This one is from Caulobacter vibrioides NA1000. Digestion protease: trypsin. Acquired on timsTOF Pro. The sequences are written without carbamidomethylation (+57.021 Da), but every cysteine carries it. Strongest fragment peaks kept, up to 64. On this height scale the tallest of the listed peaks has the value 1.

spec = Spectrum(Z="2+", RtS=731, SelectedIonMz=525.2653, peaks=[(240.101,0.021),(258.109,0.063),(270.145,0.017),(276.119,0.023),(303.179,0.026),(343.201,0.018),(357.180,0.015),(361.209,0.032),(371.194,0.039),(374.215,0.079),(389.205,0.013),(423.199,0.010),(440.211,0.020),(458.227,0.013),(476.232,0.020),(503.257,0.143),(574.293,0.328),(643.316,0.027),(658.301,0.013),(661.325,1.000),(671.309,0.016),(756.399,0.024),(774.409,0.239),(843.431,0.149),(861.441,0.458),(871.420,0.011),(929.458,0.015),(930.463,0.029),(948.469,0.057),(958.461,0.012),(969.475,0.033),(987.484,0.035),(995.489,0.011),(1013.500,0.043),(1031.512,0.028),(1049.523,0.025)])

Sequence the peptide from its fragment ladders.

The precursor is at m/z 525.2653, its charge is 2+, and its neutral mass is 1048.516 Da.

In the y series, reading runs from the C-terminus and begins at water plus a proton (19.018):
y ion 303.179: +284.161 = possibly Q + R (order not shown)
y ion 374.215: +71.036 = A
y ion 503.257: +129.042 = E
y ion 574.293: +71.036 = A
y ion 661.325: +87.032 = S
y ion 774.409: +113.084 = L/I
y ion 861.441: +87.032 = S
y ion 948.469: +87.028 = S
From the last y ion up to MH+: 101.05 = T

Start at 1.007 (a proton) and follow the b series from the N-terminus:
b ion 276.119: +275.112 = possibly F + Q, or K + M(+15.99), or M(+15.99) + Q (order not shown)
b ion 389.205: +113.086 = L/I
b ion 476.232: +87.027 = S

Partial sequence: TSSLSAEA[284.161]. Leu and Ile weigh the same, so both are written L.

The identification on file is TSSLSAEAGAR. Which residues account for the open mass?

GAR weighs 284.160, for the gap of 284.161.
Whole peptide: calculated 1048.515 Da, measured 1048.516.

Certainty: 99%
Assigned peaks:
661.325  y7
861.441  y9
574.293  y6
774.409  y8
843.431  y9-H2O
503.257  y5
374.215  y4
258.109  b3-H2O
948.469  y10
371.194  b4-H2O
361.209  a4
930.463  y10-H2O
643.316  y7-H2O
303.179  y3
1049.523  precursor
756.399  y8-H2O
276.119  b3
476.232  b5
389.205  b4
458.227  b5-H2O
658.301  b7-H2O